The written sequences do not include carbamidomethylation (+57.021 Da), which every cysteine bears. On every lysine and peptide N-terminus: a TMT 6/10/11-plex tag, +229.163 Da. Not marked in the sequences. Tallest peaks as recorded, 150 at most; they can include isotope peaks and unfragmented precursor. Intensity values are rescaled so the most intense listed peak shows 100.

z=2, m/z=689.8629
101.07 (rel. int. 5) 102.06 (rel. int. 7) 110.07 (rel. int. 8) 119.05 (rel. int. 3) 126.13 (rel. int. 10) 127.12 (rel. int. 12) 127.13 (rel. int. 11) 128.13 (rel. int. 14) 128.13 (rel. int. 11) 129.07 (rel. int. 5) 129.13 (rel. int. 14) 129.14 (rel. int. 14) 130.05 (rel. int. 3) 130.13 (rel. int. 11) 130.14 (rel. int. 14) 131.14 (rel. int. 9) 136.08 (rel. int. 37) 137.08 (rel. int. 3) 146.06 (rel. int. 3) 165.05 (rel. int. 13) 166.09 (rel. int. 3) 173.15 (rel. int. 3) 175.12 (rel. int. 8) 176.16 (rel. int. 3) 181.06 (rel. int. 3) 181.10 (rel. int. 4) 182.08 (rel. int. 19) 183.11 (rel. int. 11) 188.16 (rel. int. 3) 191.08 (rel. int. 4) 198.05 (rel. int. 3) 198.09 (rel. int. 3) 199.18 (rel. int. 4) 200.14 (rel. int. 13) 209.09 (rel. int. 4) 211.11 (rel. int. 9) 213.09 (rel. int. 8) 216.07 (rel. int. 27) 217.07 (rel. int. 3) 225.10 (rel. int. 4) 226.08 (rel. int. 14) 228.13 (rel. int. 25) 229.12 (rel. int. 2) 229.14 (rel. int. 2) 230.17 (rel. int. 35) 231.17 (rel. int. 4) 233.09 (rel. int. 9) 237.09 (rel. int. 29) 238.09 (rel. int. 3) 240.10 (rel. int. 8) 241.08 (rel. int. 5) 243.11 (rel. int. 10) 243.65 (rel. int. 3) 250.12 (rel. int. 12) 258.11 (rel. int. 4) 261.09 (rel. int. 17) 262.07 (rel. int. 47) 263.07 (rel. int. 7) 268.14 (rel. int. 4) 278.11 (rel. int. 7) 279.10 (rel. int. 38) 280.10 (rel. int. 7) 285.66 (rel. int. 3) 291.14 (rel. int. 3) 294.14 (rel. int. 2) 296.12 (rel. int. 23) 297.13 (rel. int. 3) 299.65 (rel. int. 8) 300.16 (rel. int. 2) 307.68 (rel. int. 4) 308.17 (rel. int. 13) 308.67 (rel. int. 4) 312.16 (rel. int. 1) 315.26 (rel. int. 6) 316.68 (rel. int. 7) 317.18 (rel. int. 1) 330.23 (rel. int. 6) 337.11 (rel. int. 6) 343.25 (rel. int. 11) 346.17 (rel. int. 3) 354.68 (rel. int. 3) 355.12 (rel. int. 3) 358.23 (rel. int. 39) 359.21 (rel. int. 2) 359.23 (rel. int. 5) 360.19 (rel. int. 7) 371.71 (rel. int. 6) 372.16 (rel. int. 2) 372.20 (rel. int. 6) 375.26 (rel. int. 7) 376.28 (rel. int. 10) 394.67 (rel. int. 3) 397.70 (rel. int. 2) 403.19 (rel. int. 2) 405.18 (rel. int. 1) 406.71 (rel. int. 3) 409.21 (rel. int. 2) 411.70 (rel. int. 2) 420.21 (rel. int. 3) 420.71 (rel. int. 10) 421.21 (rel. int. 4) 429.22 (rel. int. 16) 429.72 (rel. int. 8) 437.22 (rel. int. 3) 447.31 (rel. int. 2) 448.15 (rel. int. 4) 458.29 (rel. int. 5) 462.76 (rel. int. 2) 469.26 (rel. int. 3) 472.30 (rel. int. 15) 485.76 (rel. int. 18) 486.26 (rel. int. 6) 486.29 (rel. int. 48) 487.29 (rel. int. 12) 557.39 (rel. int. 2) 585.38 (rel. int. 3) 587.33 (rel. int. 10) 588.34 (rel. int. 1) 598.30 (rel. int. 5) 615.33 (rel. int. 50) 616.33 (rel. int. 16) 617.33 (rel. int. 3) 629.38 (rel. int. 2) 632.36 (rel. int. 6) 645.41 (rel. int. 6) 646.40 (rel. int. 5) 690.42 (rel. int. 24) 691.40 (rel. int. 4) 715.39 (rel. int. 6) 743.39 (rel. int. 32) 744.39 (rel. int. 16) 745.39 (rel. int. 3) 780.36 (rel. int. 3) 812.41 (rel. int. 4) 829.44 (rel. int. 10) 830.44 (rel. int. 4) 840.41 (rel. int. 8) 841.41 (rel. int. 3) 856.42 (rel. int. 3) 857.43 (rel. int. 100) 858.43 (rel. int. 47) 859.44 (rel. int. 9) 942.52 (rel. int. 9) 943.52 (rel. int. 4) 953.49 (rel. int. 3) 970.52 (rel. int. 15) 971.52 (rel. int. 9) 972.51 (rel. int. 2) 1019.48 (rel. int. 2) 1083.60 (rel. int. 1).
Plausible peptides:
1) QQEQNIINY [0.99]
Mass error: +1.5 ppm
Explained intensity: 60%
Protein: Alpha-actinin-3 (Actn3, O88990)
Neutral mass: 1377.711 Da
Specificity: one end was not made by the enzyme
Fragment ions: 101.07 imm. Q, 102.06 imm. E, 126.13 reporter, 127.12 reporter, 127.13 reporter, 128.13 reporter, 128.13 reporter, 129.13 reporter, 129.14 reporter, 130.13 reporter, 130.14 reporter, 131.14 reporter, 136.08 imm. Y, 137.08 imm. Y M+1, 182.08 y1, 200.14 internal-NI-CO, 228.13 internal-NI, 229.14 internal-NI M+1, 230.17 cleaved tag, 231.17 cleaved tag M+1, 240.10 internal-QE-H2O, 243.11 internal-QN, 258.11 internal-QE, 278.11 y2-H2O, 279.10 y2-NH3, 280.10 y2-NH3 M+1, 296.12 y2, 297.13 y2 M+1, 330.23 a1, 358.23 b1, 359.23 b1 M+1, 409.21 y3, 458.29 a2, 469.26 b2-NH3, 486.29 b2, 487.29 b2 M+1, 587.33 a3, 588.34 a3 M+1, 598.30 b3-NH3, 615.33 b3, 616.33 b3 M+1, 617.33 b3 M+2, 715.39 a4, 743.39 b4, 744.39 b4 M+1, 745.39 b4 M+2, 829.44 a5, 830.44 a5 M+1, 840.41 b5-NH3, 841.41 b5-NH3 M+1, 857.43 b5, 858.43 b5 M+1, 859.44 b5 M+2, 942.52 a6, 943.52 a6 M+1, 953.49 b6-NH3, 970.52 b6, 971.52 b6 M+1, 972.51 b6 M+2, 1083.60 b7

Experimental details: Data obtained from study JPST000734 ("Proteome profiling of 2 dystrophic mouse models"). The sample originates from Mus musculus. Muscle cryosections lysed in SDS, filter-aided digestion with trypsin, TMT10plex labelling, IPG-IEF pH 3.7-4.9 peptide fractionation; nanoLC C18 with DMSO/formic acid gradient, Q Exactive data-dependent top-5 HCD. Sample conditions: strain: C57BL/6 background; material: tibialis anterior muscle; health: mixed: healthy and Duchenne muscular dystrophy models; time: 16 weeks of age; multiplexed genotypes: wild type, mdx, mdx52 (3 mice each); fraction: IEF fraction 12. The protein sample was treated with trypsin for digestion. Measured on Q Exactive (HCD).